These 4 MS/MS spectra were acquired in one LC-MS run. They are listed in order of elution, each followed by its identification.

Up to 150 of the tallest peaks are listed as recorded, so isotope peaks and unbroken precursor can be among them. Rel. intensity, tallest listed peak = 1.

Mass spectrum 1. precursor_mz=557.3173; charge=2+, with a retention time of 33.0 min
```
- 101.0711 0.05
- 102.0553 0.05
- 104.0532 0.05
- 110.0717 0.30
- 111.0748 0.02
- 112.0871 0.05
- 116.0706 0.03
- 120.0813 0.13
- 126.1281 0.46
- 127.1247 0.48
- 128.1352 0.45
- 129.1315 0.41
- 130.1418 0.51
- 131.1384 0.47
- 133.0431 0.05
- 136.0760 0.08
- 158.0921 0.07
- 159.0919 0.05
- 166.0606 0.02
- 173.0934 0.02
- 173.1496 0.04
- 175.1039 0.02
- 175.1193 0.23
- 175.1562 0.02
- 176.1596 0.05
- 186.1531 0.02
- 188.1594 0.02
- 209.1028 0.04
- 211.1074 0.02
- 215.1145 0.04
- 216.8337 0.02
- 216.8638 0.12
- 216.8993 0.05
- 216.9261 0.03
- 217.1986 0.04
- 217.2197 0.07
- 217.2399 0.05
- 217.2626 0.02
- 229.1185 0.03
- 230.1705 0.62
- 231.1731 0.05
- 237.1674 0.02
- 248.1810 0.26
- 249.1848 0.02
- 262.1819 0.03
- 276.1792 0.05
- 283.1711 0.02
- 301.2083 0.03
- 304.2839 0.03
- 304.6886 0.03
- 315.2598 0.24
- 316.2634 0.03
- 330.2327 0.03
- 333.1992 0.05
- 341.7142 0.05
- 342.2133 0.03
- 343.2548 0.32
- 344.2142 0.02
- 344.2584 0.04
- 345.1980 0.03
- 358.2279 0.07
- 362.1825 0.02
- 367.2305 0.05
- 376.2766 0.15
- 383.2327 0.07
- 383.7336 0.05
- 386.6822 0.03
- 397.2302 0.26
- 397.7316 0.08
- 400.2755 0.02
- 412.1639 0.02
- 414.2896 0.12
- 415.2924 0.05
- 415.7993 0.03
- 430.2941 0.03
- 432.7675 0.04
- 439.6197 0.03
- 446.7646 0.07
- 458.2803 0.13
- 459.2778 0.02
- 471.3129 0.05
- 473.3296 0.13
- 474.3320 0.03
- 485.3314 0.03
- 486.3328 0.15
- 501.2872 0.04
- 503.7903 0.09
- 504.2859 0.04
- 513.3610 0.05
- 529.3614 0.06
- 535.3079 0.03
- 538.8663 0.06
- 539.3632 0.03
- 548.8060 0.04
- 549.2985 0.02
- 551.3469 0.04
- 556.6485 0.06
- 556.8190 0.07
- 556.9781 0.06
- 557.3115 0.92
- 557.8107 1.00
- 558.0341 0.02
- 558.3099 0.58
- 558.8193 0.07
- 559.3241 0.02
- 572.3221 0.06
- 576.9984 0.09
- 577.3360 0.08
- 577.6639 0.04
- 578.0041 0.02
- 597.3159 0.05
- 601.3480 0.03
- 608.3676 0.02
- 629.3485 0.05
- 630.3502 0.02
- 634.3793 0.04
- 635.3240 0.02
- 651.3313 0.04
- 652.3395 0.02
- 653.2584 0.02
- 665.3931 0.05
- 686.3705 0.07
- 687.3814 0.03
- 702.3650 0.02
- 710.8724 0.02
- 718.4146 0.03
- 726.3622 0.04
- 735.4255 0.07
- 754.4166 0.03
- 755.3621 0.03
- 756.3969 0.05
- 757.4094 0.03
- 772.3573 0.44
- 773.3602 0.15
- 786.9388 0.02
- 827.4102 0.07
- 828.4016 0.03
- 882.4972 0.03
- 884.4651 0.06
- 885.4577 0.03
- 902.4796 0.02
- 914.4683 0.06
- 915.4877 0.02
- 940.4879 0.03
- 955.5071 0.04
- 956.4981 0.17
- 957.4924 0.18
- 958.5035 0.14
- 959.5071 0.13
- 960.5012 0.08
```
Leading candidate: (+229.16)-QLYTFGR
Certainty: 90%
Mods: a TMT 6/10/11-plex tag on the N-terminus
Explained intensity: 31%
Protein: Tuftelin-interacting protein 11 (Tfip11, Q5U2Y6)
Measured neutral mass: 1112.620 Da
Peaks accounted for:
101.07: Q immonium
112.09: R-NH3 immonium
120.08: F immonium
126.13: reporter
127.12: reporter
128.14: reporter
129.13: reporter
130.14: reporter
131.14: reporter
136.08: Y immonium
158.09: y1-NH3
175.12: y1
215.11: y2-NH3
230.17: tag ion
231.17: tag ion+i
330.23: a1
358.23: b1
362.18: y3-NH3
471.31: b2
548.81: p-NH3^2
634.38: b3
735.43: b4
756.40: y6
882.50: b5

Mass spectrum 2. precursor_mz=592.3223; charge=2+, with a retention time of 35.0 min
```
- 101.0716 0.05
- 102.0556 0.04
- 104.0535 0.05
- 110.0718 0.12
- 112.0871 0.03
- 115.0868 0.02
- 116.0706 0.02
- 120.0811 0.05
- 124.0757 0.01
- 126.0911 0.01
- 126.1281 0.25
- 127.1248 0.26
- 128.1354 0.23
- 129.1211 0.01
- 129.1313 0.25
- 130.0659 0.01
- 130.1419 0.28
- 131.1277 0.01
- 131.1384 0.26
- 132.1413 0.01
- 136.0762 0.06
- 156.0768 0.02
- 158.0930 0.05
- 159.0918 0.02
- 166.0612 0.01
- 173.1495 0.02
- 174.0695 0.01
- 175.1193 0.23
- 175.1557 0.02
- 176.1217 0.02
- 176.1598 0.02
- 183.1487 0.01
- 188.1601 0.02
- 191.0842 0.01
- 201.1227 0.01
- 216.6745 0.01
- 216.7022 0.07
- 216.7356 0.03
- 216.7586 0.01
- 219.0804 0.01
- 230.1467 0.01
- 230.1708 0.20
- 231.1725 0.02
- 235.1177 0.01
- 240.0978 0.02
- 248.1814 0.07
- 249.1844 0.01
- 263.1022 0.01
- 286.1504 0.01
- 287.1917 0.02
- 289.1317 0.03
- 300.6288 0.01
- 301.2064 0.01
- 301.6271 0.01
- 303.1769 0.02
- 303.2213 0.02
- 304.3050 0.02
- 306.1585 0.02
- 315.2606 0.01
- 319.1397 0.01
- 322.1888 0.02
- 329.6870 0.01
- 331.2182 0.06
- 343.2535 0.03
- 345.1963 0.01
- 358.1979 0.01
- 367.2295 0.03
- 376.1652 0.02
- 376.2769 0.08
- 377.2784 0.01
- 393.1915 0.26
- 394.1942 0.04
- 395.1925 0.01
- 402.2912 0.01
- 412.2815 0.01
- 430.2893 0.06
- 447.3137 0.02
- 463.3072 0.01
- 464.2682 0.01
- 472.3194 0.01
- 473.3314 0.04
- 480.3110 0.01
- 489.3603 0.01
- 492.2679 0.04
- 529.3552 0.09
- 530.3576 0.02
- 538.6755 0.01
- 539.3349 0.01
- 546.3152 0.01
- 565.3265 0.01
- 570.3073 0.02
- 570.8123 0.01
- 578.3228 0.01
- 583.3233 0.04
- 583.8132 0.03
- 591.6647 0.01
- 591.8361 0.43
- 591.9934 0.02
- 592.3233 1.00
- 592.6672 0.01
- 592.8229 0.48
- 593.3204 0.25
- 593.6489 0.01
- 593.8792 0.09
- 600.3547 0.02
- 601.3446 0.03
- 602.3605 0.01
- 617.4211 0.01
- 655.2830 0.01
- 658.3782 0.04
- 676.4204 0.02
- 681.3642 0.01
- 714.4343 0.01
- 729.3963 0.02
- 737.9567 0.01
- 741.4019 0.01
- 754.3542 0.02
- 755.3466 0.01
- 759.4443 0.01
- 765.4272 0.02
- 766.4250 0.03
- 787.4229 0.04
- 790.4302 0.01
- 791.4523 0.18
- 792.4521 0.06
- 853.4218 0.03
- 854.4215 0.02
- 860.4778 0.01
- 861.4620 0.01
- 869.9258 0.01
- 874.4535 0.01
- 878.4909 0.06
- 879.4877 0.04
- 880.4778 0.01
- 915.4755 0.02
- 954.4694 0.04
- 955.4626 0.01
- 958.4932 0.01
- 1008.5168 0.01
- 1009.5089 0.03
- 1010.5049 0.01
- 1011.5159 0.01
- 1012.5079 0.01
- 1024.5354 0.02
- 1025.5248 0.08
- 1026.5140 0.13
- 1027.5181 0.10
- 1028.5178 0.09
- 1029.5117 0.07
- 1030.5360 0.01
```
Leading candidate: (+229.16)-TVVFDSMR
Certainty: 99%
Mods: a TMT 6/10/11-plex tag on the N-terminus
Explained intensity: 64%
Measured neutral mass: 1182.630 Da
Peaks accounted for:
104.05: M immonium
112.09: R-NH3 immonium
120.08: F immonium
126.13: reporter
127.12: reporter
128.14: reporter
129.13: reporter
130.14: reporter
131.14: reporter
132.14: reporter+i
158.09: y1-NH3
175.12: y1
176.12: y1+i
191.08: int SM-CO
219.08: int SM
230.17: tag ion
231.17: tag ion+i
263.10: int FD
289.13: y2-NH3
303.22: a1
306.16: y2
319.14: y5-H2O^2
331.22: b1
376.17: y3-NH3
393.19: y3
394.19: y3+i
402.29: a2
412.28: b2-H2O
430.29: b2
529.36: b3
530.36: b3+i
583.32: p-H2O^2
583.81: p-NH3^2
592.32: p^2
592.82: p^2+i
593.32: p^2+2i
655.28: y5
676.42: b4
754.35: y6
791.45: b5
792.45: b5+i
853.42: y7
854.42: y7+i
860.48: b6-H2O
878.49: b6
879.49: b6+i
1009.51: b7
1010.50: b7+i
1011.52: b7+2i

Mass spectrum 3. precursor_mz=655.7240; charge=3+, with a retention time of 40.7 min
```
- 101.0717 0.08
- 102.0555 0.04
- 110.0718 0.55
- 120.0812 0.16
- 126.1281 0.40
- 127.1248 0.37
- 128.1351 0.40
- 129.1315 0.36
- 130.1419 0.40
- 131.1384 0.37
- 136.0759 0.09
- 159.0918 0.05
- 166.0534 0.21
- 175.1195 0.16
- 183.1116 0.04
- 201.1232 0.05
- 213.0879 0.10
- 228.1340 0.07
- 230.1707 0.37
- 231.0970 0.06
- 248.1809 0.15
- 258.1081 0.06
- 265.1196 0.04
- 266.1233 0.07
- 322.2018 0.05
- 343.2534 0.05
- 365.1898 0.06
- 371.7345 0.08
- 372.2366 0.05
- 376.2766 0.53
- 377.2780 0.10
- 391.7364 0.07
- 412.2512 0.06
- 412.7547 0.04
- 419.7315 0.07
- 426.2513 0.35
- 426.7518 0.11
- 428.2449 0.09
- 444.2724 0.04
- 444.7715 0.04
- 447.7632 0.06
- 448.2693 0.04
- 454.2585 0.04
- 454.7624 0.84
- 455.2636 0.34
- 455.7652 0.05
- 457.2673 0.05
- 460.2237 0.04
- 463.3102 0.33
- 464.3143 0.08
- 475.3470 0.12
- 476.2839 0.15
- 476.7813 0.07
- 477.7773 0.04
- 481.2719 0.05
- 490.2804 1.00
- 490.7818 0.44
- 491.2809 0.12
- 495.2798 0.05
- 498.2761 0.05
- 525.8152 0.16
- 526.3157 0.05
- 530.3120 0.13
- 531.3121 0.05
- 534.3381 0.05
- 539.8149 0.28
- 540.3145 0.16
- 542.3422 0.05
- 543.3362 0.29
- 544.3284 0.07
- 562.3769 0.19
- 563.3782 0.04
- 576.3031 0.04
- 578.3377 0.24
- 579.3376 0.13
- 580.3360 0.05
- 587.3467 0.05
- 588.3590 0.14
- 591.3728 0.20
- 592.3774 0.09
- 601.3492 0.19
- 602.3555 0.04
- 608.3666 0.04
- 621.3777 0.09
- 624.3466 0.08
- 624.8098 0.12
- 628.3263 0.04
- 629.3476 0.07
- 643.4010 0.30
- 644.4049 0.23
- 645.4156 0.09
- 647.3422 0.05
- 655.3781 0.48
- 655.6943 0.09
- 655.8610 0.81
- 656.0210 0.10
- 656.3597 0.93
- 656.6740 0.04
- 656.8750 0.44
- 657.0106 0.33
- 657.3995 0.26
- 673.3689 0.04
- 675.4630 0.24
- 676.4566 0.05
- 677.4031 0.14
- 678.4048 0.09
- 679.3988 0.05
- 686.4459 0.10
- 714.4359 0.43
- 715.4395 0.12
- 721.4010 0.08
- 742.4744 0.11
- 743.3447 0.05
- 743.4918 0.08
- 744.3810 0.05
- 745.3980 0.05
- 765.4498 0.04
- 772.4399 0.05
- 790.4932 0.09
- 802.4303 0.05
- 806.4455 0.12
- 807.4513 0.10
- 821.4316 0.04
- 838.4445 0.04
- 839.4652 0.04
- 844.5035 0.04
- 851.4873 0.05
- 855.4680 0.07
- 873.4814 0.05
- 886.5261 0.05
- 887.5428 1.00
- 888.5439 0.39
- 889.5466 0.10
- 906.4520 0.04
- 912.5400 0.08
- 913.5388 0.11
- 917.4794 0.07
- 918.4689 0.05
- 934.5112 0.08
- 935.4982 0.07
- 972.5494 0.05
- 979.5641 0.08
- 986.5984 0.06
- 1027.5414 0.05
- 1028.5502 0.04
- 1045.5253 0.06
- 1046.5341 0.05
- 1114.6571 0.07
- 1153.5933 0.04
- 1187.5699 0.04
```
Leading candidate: (+229.16)-GSGIGLHGAVPDLSVK(+229.16)
Certainty: 99%
Mods: a TMT 6/10/11-plex tag on the N-terminus and a TMT 6/10/11-plex tag on K16
Explained intensity: 50%
Protein: AHNAK nucleoprotein (Ahnak, A0ABK0LFP9)
Measured neutral mass: 1964.150 Da
Peaks accounted for:
110.07: H immonium
126.13: reporter
127.12: reporter
128.14: reporter
129.13: reporter
130.14: reporter
131.14: reporter
183.11: int LS-H2O
201.12: int LS
213.09: int PD
228.13: int GIG
230.17: tag ion
266.12: int HGA
376.28: y1
377.28: y1+i
426.25: b7^2
426.75: b7^2+i
444.27: y6^2
444.77: y6^2+i
454.76: b8^2
455.26: b8^2+i
455.77: b8^2+2i
475.35: y2
481.27: b9-H2O^2
490.28: b9^2
490.78: b9^2+i
491.28: b9^2+2i
539.81: b10^2
540.31: b10^2+i
544.33: b4
562.38: y3
563.38: y3+i
601.35: b5
602.36: b5+i
675.46: y4
686.45: a6
714.44: b6
715.44: b6+i
790.49: y5
851.49: b7
887.54: y6
888.54: y6+i
889.55: y6+2i
979.56: b9
986.60: y7
1114.66: y9

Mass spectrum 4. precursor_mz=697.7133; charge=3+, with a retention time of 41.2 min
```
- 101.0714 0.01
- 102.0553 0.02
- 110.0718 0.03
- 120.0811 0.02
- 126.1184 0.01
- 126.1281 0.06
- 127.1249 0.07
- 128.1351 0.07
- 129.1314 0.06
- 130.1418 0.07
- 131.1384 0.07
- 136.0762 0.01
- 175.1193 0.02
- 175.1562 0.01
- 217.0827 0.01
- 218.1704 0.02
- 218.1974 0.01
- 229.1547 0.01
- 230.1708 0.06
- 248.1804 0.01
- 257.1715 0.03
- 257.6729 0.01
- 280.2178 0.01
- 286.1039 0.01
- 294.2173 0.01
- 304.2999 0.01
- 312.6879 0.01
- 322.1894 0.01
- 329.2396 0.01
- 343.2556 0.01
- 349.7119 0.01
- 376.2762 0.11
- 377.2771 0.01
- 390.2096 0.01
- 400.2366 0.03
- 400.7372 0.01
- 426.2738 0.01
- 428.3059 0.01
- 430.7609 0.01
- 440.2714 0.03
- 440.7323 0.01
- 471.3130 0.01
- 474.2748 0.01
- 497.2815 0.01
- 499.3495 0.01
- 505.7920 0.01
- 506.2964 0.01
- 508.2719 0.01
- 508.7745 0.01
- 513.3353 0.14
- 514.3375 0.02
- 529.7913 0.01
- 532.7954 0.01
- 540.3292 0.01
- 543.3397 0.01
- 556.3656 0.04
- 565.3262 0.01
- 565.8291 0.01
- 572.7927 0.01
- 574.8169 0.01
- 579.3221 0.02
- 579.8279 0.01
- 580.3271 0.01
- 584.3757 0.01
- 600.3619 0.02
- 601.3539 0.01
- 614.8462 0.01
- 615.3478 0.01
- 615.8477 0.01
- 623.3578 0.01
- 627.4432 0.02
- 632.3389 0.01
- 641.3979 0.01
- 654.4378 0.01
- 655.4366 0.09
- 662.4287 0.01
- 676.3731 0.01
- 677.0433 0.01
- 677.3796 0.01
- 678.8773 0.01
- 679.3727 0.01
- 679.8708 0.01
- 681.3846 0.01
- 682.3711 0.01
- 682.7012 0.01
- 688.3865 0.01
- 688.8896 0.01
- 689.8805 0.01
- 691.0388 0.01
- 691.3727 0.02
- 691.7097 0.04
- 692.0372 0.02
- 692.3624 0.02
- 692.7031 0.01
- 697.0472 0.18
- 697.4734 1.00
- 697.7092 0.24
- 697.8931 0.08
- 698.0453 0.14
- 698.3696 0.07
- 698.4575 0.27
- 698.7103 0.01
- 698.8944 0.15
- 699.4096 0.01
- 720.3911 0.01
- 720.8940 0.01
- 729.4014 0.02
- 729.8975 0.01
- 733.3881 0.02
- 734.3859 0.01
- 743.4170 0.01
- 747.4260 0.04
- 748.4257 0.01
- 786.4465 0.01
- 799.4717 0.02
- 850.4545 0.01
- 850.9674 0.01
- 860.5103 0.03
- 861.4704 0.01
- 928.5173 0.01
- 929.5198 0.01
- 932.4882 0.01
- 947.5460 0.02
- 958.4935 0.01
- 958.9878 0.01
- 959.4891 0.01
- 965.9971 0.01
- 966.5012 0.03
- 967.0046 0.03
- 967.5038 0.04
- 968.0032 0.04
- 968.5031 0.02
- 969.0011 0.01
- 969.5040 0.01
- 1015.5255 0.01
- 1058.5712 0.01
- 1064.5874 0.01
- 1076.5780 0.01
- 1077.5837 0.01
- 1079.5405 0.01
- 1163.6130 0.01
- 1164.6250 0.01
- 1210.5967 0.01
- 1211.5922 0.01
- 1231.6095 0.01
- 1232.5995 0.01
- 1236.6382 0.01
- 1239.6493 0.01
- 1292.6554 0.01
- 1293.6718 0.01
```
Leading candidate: (+229.16)-IQEFLSESETGQHK(+229.16)
Certainty: 99%
Mods: a TMT 6/10/11-plex tag on the N-terminus and a TMT 6/10/11-plex tag on K14
Explained intensity: 37%
Protein: Spectrin repeat containing nuclear envelope protein 1 (Syne1, A0ABK0LEP2)
Measured neutral mass: 2090.118 Da
Peaks accounted for:
101.07: Q immonium
102.06: E immonium
110.07: H immonium
120.08: F immonium
126.12: reporter
126.13: reporter
127.12: reporter
128.14: reporter
129.13: reporter
130.14: reporter
131.14: reporter
217.08: int SE
230.17: tag ion
257.17: y2^2
257.67: y2^2+i
312.69: y3-NH3^2
343.26: b1
349.71: y4^2
376.28: y1
377.28: y1+i
400.24: y5^2
400.74: y5^2+i
471.31: b2
508.27: y7^2
508.77: y7^2+i
513.34: y2
514.34: y2+i
572.79: y8^2
600.36: b3
641.40: y3
681.38: y4-NH3
691.71: p-H2O^3
697.71: p^3
698.05: p^3+i
729.40: b4-H2O
747.43: b4
748.43: b4+i
799.47: y5
860.51: b5
928.52: y6
929.52: b6-H2O
947.55: b6
1015.53: y7
1058.57: b7-H2O
1076.58: b7
1077.58: b7+i
1163.61: b8
1164.63: b8+i
1231.61: y9
1292.66: b9

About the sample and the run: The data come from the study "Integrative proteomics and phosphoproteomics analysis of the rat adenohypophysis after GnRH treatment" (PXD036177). organism=Rattus norvegicus. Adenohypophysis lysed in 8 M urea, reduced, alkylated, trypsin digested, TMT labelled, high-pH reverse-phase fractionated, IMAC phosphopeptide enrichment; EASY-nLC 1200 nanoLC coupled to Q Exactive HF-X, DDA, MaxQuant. Experimental condition: material: adenohypophysis; multiplexed conditions: negative control and GnRH (gonadorelin) treated. The digesting enzyme was trypsin. MS2 fragmentation method: HCD.